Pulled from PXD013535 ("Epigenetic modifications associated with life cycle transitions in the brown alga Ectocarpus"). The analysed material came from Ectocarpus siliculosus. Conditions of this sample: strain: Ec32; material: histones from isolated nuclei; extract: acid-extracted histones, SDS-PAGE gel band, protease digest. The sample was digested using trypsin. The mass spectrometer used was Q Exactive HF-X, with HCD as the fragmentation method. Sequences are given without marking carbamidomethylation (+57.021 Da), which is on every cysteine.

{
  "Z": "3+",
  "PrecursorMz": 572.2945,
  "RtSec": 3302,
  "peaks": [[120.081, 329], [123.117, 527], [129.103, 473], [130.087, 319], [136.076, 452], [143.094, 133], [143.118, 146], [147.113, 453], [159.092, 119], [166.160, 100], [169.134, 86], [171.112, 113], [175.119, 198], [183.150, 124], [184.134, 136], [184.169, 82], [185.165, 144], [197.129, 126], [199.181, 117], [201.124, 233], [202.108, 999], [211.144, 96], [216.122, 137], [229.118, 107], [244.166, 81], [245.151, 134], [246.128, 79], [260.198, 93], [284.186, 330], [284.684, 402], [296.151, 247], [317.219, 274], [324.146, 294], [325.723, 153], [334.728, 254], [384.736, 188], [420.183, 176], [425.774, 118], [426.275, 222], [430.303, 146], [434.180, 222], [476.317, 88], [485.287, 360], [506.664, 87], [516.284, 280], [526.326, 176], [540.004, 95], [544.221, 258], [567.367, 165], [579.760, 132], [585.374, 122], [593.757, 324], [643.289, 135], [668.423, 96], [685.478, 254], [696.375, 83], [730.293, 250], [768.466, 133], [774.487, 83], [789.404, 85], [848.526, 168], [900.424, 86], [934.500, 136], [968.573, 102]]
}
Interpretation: HWYENHYGVVIGLK
Certainty: very high
Modified residues: none | Formula: C82H115N21O20 | Error: -0.6 ppm | Organism: Ectocarpus siliculosus | Measured neutral mass: 1713.862 Da
Peak annotations:
y1	147.113
y2	260.198
y3	317.219
y4	430.303
y8	848.526
y12++	696.375
y13++	789.404
b2	324.146
b5	730.293
b6++	434.180
b8++	544.221
b9++	593.757
b10++	643.289
y1-H2O	129.103
y1-NH3	130.087
a2	296.151
imm Y	136.076
imm W	159.092